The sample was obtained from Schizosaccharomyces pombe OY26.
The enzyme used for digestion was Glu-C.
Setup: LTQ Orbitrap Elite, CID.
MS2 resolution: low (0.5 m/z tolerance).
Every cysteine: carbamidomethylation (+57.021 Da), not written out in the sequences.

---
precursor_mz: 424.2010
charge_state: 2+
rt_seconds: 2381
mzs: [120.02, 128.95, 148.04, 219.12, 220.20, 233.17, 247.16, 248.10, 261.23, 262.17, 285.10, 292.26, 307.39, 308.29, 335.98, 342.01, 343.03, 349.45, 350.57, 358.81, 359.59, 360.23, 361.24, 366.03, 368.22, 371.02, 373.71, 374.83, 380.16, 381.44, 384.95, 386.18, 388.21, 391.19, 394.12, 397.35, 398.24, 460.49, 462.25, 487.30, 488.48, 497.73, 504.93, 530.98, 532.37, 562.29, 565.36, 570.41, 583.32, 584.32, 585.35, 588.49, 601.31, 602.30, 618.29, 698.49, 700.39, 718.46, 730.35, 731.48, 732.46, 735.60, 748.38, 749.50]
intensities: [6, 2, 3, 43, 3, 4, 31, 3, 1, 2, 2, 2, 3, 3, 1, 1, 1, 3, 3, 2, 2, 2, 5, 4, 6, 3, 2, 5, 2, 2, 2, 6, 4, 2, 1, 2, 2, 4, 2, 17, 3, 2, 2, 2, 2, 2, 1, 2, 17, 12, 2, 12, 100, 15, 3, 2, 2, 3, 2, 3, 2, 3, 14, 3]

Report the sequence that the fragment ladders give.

The precursor's neutral mass is 846.387 Da, given m/z 424.2010 and charge 2+.

y series, read from the C-terminus, beginning at water plus a proton (19.018):
y1 148.04: +129.02 = E
y3 386.18: +238.14 = a mass that would fit H + T
y4 487.30: +101.12 = T
y5 601.31: +114.01 = N
y6 748.38: +147.07 = F
The whole peptide (MH+) lies 99.01 above the last y ion, matching V

Beginning at a proton (1.007), read the b ions from the N-terminus:
b2 247.16: +246.15 = a mass that would fit D + M, or F + V, or M(+15.99) + V
b3 361.24: +114.08 = N
b? 700.39: +339.15 = a gap, not read here
Delta mass, final b ion to full peptide (MH+ minus water): 128.99 = E

Reading, N- to C-terminus: VFNT[gap 238.14]E (unresolved stretches are given as masses).

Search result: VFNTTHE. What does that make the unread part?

238.14 Da is TH, whose residues add up to 238.107.
Calculated mass 846.387 Da; observed 846.387 Da.

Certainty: high, 99%
Marked peaks: 148.04: y(1) | 219.12: a(2) | 247.16: b(2) | 361.24: b(3) | 368.22: y(3)-H2O | 386.18: y(3) | 487.30: y(4) | 488.48: y(4) isotope | 583.32: y(5)-H2O | 601.31: y(5) | 602.30: y(5) isotope | 700.39: b(6) | 730.35: y(6)-H2O | 748.38: y(6) | 749.50: y(6) isotope